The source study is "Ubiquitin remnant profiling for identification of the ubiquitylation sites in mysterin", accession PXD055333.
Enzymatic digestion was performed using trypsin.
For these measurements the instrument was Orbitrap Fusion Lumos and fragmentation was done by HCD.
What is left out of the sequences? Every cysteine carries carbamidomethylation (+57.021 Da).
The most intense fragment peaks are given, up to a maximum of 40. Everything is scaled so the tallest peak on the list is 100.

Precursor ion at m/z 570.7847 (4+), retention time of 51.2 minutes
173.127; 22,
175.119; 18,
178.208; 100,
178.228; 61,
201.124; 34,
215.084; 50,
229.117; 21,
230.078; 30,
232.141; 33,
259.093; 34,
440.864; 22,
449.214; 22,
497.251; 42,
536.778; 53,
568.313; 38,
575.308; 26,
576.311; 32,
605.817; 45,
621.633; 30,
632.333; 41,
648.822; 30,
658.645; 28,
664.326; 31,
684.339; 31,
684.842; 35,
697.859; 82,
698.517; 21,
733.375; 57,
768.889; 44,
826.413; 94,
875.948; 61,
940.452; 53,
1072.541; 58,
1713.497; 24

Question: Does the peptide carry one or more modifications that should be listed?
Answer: Yes, as follows: a diglycine remnant of ubiquitin on K16.

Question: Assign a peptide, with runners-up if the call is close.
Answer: ATVEEVDAAMNARPHK[+114.0429]VDGR, probability 99%

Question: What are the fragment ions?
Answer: y1 175.119; y2 232.141; y9++ 575.308; y10++ 632.333; y11++ 697.859; y12++ 733.375; y13++ 768.889; y14++ 826.413; y15++ 875.948; y16++ 940.452

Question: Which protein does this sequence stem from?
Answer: Heterogeneous nuclear ribonucleoprotein A1 (HNRNPA1, P09651), residues 63 to 82 (shared; other genes: 1).

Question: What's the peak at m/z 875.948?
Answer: The peak at m/z 875.948 is y15++: the last 15 residues (VDAAMNARPHKVDGR), charge 2+.

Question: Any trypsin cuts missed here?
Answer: Zero.

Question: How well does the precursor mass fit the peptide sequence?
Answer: Referenced to the computed m/z of 570.7842, the error is +0.9 ppm.